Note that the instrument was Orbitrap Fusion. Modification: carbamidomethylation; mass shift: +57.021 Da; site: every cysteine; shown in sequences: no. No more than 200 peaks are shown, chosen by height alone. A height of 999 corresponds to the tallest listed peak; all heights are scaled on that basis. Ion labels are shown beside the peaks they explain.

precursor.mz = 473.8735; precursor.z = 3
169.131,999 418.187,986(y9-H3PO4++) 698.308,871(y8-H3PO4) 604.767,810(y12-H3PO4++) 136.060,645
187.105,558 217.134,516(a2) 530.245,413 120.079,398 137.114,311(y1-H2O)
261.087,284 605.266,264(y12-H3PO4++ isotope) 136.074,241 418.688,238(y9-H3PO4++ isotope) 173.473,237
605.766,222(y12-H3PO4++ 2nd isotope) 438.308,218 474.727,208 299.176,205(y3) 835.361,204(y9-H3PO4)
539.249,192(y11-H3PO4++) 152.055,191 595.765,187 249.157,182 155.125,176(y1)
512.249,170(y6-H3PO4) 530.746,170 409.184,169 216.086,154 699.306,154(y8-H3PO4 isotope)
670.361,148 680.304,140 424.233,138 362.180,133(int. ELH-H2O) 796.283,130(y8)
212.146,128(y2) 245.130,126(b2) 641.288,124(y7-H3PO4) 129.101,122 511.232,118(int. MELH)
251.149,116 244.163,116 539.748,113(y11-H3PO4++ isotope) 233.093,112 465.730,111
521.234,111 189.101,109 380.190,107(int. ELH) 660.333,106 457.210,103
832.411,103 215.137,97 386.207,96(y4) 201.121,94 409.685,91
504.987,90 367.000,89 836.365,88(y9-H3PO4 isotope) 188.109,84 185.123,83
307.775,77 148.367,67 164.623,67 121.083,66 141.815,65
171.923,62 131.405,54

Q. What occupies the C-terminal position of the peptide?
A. Lysine, K.

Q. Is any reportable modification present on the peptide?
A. Modified: yes (phosphorylation on S9 and a heavy SILAC label on K13).

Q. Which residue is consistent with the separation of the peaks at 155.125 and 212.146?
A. Gap 57.021: glycine (G), residue mass 57.021.

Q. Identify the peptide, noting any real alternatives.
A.
1. LMELHGEGS(ph)SSGK(+8): 85%
2. LMELHGEGSS(ph)SGK(+8): 10%
Positional isomers that this scan does not fully resolve.

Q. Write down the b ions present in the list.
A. b2.

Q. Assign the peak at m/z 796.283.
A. The annotation at m/z 796.283 is y8, which stands for the last 8 residues (GEGSSSGK), charge 1+.

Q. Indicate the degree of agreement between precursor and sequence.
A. The calculated m/z equals 473.8737; accordingly, the error equals -0.4 ppm.